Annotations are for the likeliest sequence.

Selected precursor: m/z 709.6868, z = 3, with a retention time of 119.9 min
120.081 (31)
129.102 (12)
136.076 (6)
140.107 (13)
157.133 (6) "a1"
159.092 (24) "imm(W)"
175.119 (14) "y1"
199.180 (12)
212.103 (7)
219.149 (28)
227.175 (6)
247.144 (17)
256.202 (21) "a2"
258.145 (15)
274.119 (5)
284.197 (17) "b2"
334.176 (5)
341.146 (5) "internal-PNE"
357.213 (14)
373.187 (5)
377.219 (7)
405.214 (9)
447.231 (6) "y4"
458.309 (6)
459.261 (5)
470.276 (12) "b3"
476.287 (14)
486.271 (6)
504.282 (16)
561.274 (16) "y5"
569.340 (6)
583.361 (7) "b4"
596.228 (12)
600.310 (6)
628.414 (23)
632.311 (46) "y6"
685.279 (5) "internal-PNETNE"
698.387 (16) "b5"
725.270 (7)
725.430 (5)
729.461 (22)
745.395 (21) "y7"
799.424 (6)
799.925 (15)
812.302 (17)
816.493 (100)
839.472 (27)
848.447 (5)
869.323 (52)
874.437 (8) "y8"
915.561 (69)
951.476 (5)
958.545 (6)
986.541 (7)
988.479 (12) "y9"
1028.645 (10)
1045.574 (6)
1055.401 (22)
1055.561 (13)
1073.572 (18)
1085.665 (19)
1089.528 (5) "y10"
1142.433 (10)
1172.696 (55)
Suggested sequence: K[+56.0262]VWLDPNETNEIANANSR
Posterior probability: 0.90
Chemical formula: C91H143N27O32
Precursor mass error: -0.3 ppm
Matched intensity: 24%
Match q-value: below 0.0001
From protein: Large ribosomal subunit protein eL19 (RPL19, P84098)
Order taken from the database: K1-V2, P6-E8, A15-S17

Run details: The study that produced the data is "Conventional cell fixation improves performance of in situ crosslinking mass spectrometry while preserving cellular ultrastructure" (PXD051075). The study's record names Escherichia coli and Homo sapiens. Sample details: strain: A549; material: cells; treatment: 4% formaldehyde fixation; dose: 1 mM labeling reagent; time: 30 min labeling; medium: Ham's F-12K with 10% FBS. The enzyme used for digestion was trypsin. Fragmentation: HCD; instrument: Orbitrap Eclipse.